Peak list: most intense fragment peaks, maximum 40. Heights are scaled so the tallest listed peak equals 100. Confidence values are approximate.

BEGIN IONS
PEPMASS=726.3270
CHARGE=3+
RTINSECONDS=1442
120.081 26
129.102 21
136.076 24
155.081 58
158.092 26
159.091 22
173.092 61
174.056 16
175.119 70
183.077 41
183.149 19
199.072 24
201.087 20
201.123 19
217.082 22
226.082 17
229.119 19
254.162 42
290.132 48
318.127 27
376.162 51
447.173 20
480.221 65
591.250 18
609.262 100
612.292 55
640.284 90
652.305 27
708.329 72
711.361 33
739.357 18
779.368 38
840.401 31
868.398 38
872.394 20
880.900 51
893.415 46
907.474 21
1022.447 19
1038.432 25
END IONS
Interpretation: EATDPRPC[+57.0215]EVENAVESW[+31.9898]R (prob. 90%)
Modifications: carbamidomethylation on C8 and dioxidation on W17
Share of listed intensity explained: 69%
Cleavages seen: 9 of 17
Protein: F-actin-capping protein subunit alpha-2 (CAPZA2, P47755)
Stretches of unproven order: E1-A2, T3-D4, P5-V10, S16-W17
Peak assignments:
158.09  y1-NH3
159.09  immonium W
173.09  a2
175.12  y1
183.08  b2-H2O
199.07  int. TD-H2O
201.09  b2
201.12  int. EV-CO
217.08  int. TD
229.12  int. EV
254.16  int. PR
376.16  y2-NH3
480.22  y3
591.25  y4-H2O
609.26  y4
640.28  int. PRPC[+57.0215]E
652.31  b6-H2O
708.33  y5
739.36  int. PRPC[+57.0215]EV
779.37  y6
872.39  y14-NH3 2+
880.90  y14 2+
893.42  y7
1022.45  y8
1038.43  b9-H2O

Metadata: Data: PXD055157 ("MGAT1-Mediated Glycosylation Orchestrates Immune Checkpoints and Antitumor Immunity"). Sample source (organism): Homo sapiens. The study examines how the glycosyltransferase MGAT1 controls CD73 glycosylation, dimerization and membrane translocation, driving immune evasion in triple-negative breast cancer. For the proteomics, Flag-tagged MGAT1 and its binding partners were immunopurified from MDA-MB-468 cells, with wild-type cells as the control, and identified by LC-MS/MS. Sample details: strain: MDA-MB-468; material: cell lysate; extract: anti-Flag immunopurification, on-bead digest. The digestion used trypsin. Which instrument and fragmentation? Q Exactive Plus and HCD.